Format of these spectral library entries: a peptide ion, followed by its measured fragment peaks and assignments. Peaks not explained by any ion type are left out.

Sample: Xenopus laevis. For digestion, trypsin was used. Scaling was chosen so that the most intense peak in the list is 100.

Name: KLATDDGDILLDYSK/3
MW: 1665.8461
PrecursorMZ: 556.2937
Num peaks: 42
84.081 12 immonium K-NH3
86.098 49 immonium L/I
88.038 6 immonium D
129.102 9 y1-H2O+
136.079 6 immonium Y
147.112 5 y1+
199.183 13 internal IL-CO
216.139 6 y2-H2O+
217.088 4 internal TD
227.175 7 internal IL
234.146 32 y2+
242.188 5 b2+
279.098 4 internal DY
295.212 4 b3-H2O+
313.227 13 b3+
342.200 15 internal DIL
369.711 4 y6++
379.205 8 y3-H2O+
392.192 7 internal LDY
396.262 7 b4-H2O+
397.209 32 y3+
479.220 5 internal LDYS
494.238 4 y4-H2O+
495.211 5 y4-NH3+
512.244 39 y4+
529.308 6 b5+
607.321 5 y5-H2O+
625.323 70 y5+
627.317 4 y11++
644.312 6 b6+
701.365 9 b7+
738.418 55 y6+
798.385 7 b8-H2O+
799.367 5 b8-NH3+
816.383 100 b8+
851.495 10 y7+
901.462 7 a9+
902.465 8 a9+ M+1
911.443 8 b9-H2O+
912.468 5 b9-NH3+
929.462 42 b9+
1042.556 5 b10+
Confidence in the match: 0.99

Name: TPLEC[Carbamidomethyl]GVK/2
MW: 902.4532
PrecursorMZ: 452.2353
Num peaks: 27
84.046 15 immonium E-H2O
86.099 54 immonium L/I
129.103 28 y1-H2O+
130.087 20 y1-NH3+
147.114 34 y1+
171.113 35 a2+
199.116 15 b2+
246.177 11 y2+
294.191 11 b3-H2O+
303.206 32 y3+
312.196 13 b3+
317.136 50 internal C[Carbamidomethyl]GV
329.095 37 internal EC[Carbamidomethyl]G-H2O
347.109 27 internal EC[Carbamidomethyl]G
401.701 41 y7++
441.238 13 b4+
443.244 18 precursor-H2O++
443.732 17 precursor-NH3++
446.167 11 internal EC[Carbamidomethyl]GV
463.243 68 y4+
557.239 13 internal PLEC[Carbamidomethyl]G
574.274 32 y5-H2O+
592.271 26 y5+
640.282 15 b6-H2O+
658.292 13 b6+
705.362 100 y6+
802.419 54 y7+
Confidence in the match: 0.99

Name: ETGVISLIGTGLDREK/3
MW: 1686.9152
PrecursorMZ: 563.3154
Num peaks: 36
84.046 5 immonium E-H2O
84.082 4 immonium K-NH3
86.098 26 immonium L/I
102.055 4 a1+
129.101 21 y1-H2O+
203.104 12 a2+
213.086 13 b2-H2O+
231.092 6 b2+
258.145 6 y2-H2O+
270.112 5 b3-H2O+
296.200 15 internal ISL-H2O
314.202 10 internal ISL
357.215 4 internal GVIS
369.180 22 b4-H2O+
432.254 16 y3+
482.269 6 b5-H2O+
530.278 5 y4-NH3+
542.310 4 y10-H2O++
551.307 8 y10++
569.298 4 b6-H2O+
642.387 4 y12-H2O++
660.370 5 y5+
700.917 6 y13++
717.387 7 y6+
729.419 5 y14++
818.437 5 y7+
857.456 8 y8-H2O+
875.455 45 y8+
970.534 4 y9-H2O+
988.548 29 y9+
1101.641 17 y10+
1170.676 8 y11-H2O+
1188.668 5 y11+
1284.729 6 y12-NH3+
1301.769 100 y12+
1457.875 26 y14+
Confidence in the match: 0.99